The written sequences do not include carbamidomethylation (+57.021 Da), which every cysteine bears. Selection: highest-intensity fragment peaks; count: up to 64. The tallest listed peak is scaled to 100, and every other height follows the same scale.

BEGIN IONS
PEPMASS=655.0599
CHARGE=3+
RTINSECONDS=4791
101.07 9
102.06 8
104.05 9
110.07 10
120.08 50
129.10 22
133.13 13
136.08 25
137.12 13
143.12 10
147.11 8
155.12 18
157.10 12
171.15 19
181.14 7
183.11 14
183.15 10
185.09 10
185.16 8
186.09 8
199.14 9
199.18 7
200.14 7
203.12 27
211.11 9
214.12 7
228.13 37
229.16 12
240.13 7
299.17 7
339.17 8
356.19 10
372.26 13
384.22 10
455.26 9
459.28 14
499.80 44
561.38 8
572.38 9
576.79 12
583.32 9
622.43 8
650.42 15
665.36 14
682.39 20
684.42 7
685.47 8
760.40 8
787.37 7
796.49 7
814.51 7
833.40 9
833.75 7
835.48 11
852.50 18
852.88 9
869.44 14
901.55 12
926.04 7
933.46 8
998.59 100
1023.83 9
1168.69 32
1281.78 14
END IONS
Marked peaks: 147.11 is y1 | 372.26 is y3 | 572.38 is y5 | 685.47 is y6 | 814.51 is y7 | 998.59 is y9 | 499.80 is y9++ | 1168.69 is y11 | 1281.78 is y12 | 228.13 is b2 | 299.17 is b3 | 356.19 is b4 | 583.32 is b6 | 682.39 is b7 | 852.50 is b9 | 129.10 is y1-H2O | 796.49 is y7-H2O | 211.11 is b2-NH3 | 339.17 is b4-NH3 | 665.36 is b7-NH3 | 200.14 is a2 | 157.10 is int(PS-CO) | 185.09 is int(PS) | 186.09 is int(NA) | 214.12 is int(NV) | 384.22 is int(GLNV) | 102.06 is E immonium
Possible sequences:
1) INAGLNVIGIPSEIISPKK (0.99)
Mods: none; Precursor mass error: +3.3 ppm; Matched intensity: 50%; Protein match: Pyruvate dehydrogenase phosphatase regulatory subunit, mitochondrial (PDPR, Q8NCN5); Measured neutral mass: 1962.158 Da

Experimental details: Organism: Homo sapiens. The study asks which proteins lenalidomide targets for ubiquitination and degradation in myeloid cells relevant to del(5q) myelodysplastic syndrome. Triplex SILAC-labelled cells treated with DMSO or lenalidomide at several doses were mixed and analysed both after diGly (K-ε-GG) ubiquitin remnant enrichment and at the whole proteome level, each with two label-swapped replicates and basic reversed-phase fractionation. Experimental condition: extract: whole proteome; method: triplex SILAC (light/medium/heavy), basic reversed-phase fractionation, Q Exactive; silac mix: light lenalidomide 1 uM, medium lenalidomide 10 uM, heavy DMSO; fraction: 04. Proteins were digested with trypsin. Fragmented using HCD.